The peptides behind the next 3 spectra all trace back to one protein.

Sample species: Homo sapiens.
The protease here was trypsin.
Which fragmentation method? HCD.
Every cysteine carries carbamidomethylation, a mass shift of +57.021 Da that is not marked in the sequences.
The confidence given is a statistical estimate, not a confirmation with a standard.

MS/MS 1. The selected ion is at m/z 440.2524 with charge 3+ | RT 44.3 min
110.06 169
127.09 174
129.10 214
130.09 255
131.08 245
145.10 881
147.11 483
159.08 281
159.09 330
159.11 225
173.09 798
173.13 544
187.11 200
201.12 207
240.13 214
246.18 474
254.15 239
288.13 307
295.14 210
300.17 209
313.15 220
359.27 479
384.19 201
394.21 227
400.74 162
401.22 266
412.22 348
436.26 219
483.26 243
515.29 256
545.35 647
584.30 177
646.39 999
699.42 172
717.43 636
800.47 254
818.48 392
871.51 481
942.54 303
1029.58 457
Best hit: ATVSAATATWLVK [very strong]
Explained peaks: {"y1-H2O": 129.10, "y1-NH3": 130.09, "internal SA-CO": 131.08, "a2": 145.10, "y1": 147.11, "internal SA": 159.08, "imm. W": 159.09, "internal VS-CO": 159.11, "b2": 173.09, "internal TV-CO": 173.13, "internal VS": 187.11, "internal TV": 201.12, "y2": 246.18, "b3-H2O": 254.15, "internal TW": 288.13, "internal WL": 300.17, "y3": 359.27, "y7-H2O^2+": 400.74, "internal TWL": 401.22, "b5-H2O": 412.22, "y8-H2O^2+": 436.26, "b6-H2O": 483.26, "y10-H2O^2+": 515.29, "y4": 545.35, "b7-H2O": 584.30, "y5": 646.39, "y6-H2O": 699.42, "y6": 717.43, "y7-H2O": 800.47, "y7": 818.48, "y8-H2O": 871.51, "y9-H2O": 942.54, "y10-H2O": 1029.58}

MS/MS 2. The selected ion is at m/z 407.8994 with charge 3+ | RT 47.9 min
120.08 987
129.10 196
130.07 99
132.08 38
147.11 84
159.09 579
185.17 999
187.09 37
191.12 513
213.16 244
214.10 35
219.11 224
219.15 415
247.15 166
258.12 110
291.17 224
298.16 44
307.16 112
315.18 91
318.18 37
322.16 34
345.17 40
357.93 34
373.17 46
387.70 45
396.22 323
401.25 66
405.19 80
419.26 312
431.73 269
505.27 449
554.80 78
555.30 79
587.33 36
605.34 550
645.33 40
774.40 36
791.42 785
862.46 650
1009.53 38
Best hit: IVFAWWKGSK [very strong]
Explained peaks: {"imm. F": 120.08, "y1-H2O": 129.10, "y1": 147.11, "imm. W": 159.09, "a2": 185.17, "internal FA-CO": 191.12, "b2": 213.16, "internal FA": 219.11, "internal VF-CO": 219.15, "internal VF": 247.15, "internal AW": 258.12, "y3": 291.17, "internal WK": 315.18, "internal VFA": 318.18, "internal WW-CO": 345.17, "internal WW": 373.17, "y6-NH3^2+": 387.70, "y6^2+": 396.22, "y4-H2O": 401.25, "internal FAW": 405.19, "y4": 419.26, "y7^2+": 431.73, "y8^2+": 505.27, "y9^2+": 554.80, "y9^2+ isotope": 555.30, "y5-H2O": 587.33, "y5": 605.34, "y6-NH3": 774.40, "y6": 791.42, "y7": 862.46, "y8": 1009.53}

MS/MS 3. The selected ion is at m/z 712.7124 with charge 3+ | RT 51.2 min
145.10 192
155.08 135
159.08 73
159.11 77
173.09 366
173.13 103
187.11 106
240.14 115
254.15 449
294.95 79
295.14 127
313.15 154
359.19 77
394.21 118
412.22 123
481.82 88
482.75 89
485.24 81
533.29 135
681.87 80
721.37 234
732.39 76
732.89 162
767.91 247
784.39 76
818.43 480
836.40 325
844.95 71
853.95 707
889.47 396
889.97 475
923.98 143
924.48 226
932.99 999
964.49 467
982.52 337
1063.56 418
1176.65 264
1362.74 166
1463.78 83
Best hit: ATVSAATATWLVKDSTGMLGR [very strong]
Explained peaks: {"a2": 145.10, "b2-H2O": 155.08, "internal SA": 159.08, "internal VS-CO": 159.11, "b2": 173.09, "internal VS": 187.11, "b3-H2O": 254.15, "b4": 359.19, "b5-H2O": 412.22, "y9^2+": 482.75, "y5": 533.29, "y12^2+": 681.87, "y7": 721.37, "y13^2+": 732.39, "y14^2+": 767.91, "y15^2+": 818.43, "y8": 836.40, "y16-H2O^2+": 844.95, "y16^2+": 853.95, "y17^2+": 889.47, "y17^2+ isotope": 889.97, "y18-H2O^2+": 923.98, "y18-NH3^2+": 924.48, "y18^2+": 932.99, "y9": 964.49, "y19^2+": 982.52, "y10": 1063.56, "y11": 1176.65, "y12": 1362.74, "y13": 1463.78}

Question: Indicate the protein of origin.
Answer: RUS family member 1 (RUSF1, Q96GQ5).

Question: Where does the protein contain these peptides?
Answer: ATVSAATATWLVK (126-138), ATVSAATATWLVKDSTGMLGR (126-146), IVFAWWKGSK (147-156).

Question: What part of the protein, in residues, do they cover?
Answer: The sequence coverage is 31 of 468 residues, equal to 7%.